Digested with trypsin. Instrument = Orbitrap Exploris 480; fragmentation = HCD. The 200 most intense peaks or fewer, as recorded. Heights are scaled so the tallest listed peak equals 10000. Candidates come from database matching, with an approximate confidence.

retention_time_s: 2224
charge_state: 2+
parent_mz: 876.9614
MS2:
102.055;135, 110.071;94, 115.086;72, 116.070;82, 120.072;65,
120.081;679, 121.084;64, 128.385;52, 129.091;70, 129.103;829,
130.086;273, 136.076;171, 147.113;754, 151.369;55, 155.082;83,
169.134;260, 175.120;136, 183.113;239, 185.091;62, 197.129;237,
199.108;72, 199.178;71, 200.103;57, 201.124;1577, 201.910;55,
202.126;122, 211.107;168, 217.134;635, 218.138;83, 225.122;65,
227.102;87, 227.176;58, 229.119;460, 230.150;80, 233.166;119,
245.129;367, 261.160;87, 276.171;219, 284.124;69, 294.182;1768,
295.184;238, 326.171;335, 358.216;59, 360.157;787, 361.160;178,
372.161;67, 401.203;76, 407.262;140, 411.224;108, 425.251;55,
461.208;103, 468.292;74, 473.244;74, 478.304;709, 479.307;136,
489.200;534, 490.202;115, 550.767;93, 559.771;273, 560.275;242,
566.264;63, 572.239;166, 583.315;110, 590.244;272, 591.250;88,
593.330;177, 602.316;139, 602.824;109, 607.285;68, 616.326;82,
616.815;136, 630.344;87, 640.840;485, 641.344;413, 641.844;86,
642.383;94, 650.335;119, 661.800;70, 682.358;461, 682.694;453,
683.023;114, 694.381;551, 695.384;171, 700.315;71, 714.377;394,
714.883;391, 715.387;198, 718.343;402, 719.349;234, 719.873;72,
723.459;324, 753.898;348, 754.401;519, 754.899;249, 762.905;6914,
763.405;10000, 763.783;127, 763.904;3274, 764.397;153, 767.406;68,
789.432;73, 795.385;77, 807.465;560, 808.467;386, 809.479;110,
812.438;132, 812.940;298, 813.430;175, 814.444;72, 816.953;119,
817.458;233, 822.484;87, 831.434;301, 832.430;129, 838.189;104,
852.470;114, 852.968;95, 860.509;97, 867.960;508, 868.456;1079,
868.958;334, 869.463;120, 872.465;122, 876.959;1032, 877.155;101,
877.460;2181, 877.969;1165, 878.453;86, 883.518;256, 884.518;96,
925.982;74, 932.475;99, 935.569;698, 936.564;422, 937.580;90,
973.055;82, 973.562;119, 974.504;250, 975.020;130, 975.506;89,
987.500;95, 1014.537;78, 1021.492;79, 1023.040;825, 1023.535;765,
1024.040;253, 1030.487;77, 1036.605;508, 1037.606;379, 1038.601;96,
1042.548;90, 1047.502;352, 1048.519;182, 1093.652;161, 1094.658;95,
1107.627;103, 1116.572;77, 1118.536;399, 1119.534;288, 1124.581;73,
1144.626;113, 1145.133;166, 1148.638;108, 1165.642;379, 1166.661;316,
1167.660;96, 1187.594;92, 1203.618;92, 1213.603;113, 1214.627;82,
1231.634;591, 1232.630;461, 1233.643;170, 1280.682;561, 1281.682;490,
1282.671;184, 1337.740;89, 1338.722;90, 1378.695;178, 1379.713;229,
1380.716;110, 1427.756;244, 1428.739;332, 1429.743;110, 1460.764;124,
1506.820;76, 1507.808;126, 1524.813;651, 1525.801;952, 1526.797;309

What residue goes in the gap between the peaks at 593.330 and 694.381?
Delta = 101.051; match: threonine (T) (residue mass 101.048).

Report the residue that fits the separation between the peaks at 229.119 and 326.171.
The residue mass of proline (P) is 97.053, which matches the gap of 97.052.

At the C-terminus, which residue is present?
It is lysine (K).

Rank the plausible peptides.
EVPFDETKITDAIFK - 99%

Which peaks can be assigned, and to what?
102.055 is a1, 120.081 is Imm-F, 121.084 is Imm-F isotope, 129.103 is y1-H2O, 130.086 is y1-NH3, 147.113 is y1, 169.134 is internal-VP-CO, 197.129 is internal-VP, 201.124 is a2, 202.126 is a2 isotope, 211.107 is b2-H2O, 217.134 is internal-PF-CO, 218.138 is internal-PF-CO isotope, 229.119 is b2, 230.150 is internal-TK, 233.166 is internal-IF-CO, 245.129 is internal-PF, 261.160 is internal-IF, 276.171 is y2-H2O, 294.182 is y2, 295.184 is y2 isotope, 326.171 is b3, 360.157 is internal-PFD, 361.160 is internal-PFD isotope, 401.203 is internal-ITDA, 407.262 is y3, 468.292 is y8++, 473.244 is b4, 478.304 is y4, 479.307 is y4 isotope, 489.200 is internal-PFDE, 490.202 is internal-PFDE isotope, 590.244 is internal-PFDET, 591.250 is internal-PFDET isotope, 593.330 is y5, 640.840 is y11++, 641.344 is y11++ isotope, 641.844 is y11++ 2nd isotope, 694.381 is y6, 695.384 is y6 isotope, 714.377 is y12++, 714.883 is y12++ isotope, 715.387 is y12++ 2nd isotope, 718.343 is internal-PFDETK, 719.349 is internal-PFDETK isotope, 753.898 is y13-H2O++, 754.401 is y13-NH3++, 754.899 is y13-NH3++ isotope, 762.905 is y13++, 763.405 is y13++ isotope, 763.904 is y13++ 2nd isotope, 795.385 is b14-NH3++, 807.465 is y7, 808.467 is y7 isotope, 812.438 is y14++, 867.960 is p-H2O++, 868.456 is p-NH3++, 868.958 is p-NH3++ isotope, 869.463 is p-NH3++ 2nd isotope, 876.959 is p++, 935.569 is y8, 1036.605 is y9, 1037.606 is y9 isotope, 1038.601 is y9 2nd isotope, 1148.638 is y10-NH3, 1165.642 is y10, 1280.682 is y11, 1281.682 is y11 isotope, 1427.756 is y12, 1524.813 is y13

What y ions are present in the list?
y1, y2, y3, y4, y5, y6, y7, y8, y9, y10, y11, y12, y13 and y14.